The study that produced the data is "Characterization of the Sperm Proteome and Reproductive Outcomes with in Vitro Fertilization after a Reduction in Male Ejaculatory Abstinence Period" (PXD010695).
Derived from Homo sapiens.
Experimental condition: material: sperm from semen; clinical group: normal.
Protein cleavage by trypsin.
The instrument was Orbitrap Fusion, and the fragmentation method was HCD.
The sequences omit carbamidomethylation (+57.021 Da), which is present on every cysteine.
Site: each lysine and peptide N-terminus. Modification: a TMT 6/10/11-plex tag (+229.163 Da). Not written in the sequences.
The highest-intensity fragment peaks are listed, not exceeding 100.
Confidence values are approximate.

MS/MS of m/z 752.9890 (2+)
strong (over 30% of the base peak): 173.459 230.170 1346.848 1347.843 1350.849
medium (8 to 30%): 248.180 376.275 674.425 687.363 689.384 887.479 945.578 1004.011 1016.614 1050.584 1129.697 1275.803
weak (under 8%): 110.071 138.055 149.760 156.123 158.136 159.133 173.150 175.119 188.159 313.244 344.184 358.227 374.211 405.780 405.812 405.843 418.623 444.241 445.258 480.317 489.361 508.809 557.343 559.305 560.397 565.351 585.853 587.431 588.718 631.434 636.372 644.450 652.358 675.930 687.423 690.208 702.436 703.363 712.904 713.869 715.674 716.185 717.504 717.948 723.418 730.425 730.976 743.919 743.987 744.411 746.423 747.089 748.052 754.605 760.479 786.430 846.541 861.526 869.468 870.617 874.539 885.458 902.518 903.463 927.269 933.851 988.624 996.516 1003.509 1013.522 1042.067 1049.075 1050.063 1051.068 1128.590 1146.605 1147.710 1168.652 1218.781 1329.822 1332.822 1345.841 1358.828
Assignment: GKTEAAIK [99%]
Modifications: only the fixed ones
Protein match: Protein Niban 1 (NIBAN1, Q9BZQ8)
Position in protein: 19-26
Neutral mass: 1503.963 Da
Order not shown by the fragments: none
Fragment annotation:
- 376.275: y1
- 489.361: y2
- 560.397: y3
- 631.434: y4
- 760.479: y5
- 861.526: y6
- 1218.781: y7
- 644.450: b2
- 874.539: b4
- 945.578: b5
- 1016.614: b6
- 508.809: b6²⁺
- 1129.697: b7
- 565.351: b7²⁺
- 717.504: a3
- 846.541: a4
- 988.624: a6
- 743.987: precursor-H2O²⁺
- 230.170: whole tag